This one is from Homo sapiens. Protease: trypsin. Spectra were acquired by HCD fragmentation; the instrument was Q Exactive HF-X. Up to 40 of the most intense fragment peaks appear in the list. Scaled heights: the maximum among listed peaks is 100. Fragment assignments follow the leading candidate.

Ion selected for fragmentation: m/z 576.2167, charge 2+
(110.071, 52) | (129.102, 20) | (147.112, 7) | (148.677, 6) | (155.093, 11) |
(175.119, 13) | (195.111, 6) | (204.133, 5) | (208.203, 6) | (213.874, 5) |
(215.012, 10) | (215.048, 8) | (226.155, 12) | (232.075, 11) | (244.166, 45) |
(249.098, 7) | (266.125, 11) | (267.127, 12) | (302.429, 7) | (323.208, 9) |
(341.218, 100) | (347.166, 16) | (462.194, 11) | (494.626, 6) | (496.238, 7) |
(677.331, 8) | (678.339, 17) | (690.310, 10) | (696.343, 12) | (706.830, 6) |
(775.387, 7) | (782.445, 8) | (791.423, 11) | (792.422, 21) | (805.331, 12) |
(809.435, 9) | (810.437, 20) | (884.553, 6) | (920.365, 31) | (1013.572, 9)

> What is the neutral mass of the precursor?
1150.419 Da, where the mass equals 2 times (m/z − 1.00728).

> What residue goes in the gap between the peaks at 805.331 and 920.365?
The residue mass of aspartate (D) is 115.027, which matches the gap of 115.034.

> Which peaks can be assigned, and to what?
175.119: y1 | 232.075: b2 | 347.166: y3 | 462.194: y4 | 690.310: y6 | 805.331: y7 | 920.365: y8

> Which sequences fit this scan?
AC(cam)DDDIDGDR 99%

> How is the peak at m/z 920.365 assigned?
m/z 920.365 is labelled y8, which refers to the last 8 residues (DDDIDGDR), charge 1+.

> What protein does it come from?
Cartilage oligomeric matrix protein (COMP, P49747), residues 370 to 379.

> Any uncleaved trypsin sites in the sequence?
Count: 0.